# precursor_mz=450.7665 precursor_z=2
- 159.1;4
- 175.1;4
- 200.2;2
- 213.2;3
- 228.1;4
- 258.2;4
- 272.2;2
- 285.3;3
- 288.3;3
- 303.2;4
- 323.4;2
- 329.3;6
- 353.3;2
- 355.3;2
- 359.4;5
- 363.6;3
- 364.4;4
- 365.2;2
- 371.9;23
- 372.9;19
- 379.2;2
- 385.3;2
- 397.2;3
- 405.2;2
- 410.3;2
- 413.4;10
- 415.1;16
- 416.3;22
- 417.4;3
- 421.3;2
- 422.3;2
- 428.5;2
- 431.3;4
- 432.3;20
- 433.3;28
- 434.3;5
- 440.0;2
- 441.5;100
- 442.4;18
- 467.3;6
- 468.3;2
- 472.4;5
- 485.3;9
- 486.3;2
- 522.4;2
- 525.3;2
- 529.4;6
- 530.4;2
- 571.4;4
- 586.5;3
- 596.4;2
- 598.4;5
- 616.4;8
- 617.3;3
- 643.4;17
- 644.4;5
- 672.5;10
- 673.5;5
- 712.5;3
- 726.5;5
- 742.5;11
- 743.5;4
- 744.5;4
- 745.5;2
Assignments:
175.1: y1
288.3: y2
359.4: y3
472.4: y4
586.5: y5
643.4: y6
742.5: y7
371.9: y7++
159.1: b2
258.2: b3
726.5: b8
525.3: b6-NH3
596.4: b7-NH3
441.5: parent-H2O++
644.4: y6 isotope
743.5: y7 isotope
Proposed sequence: SAVGNLALR
ID confidence: moderate
Close rivals: QENLLKR, very low

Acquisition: The material is from Homo sapiens. Recorded for this sample: material: carotid atherosclerotic plaque tissue; clinical group: carotid atherosclerosis; method: SDS-PAGE in-gel tryptic digest, label-free LC-MS/MS; fraction: gel band 11. The peptides come from proteins digested with trypsin. Frag. method: CID. Fragment m/z values are accurate only to about 0.5.